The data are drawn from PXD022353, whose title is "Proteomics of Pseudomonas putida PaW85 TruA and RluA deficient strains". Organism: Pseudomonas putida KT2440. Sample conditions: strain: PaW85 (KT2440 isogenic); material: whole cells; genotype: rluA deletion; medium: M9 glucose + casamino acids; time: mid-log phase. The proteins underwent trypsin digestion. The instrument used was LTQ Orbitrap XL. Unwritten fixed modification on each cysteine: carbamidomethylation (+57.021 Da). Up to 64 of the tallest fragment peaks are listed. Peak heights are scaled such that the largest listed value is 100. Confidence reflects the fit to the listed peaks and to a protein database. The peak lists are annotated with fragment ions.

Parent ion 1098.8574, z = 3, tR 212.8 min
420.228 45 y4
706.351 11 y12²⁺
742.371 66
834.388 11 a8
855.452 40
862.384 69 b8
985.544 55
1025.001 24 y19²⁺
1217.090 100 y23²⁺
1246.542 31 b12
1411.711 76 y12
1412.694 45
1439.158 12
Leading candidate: SAFSFQGHPEASPGPTDVAPLFDRFTDAMAK
Confidence in the match: 60%
Other contenders: anything else (confidence 40%)
Measured neutral mass: 3293.550 Da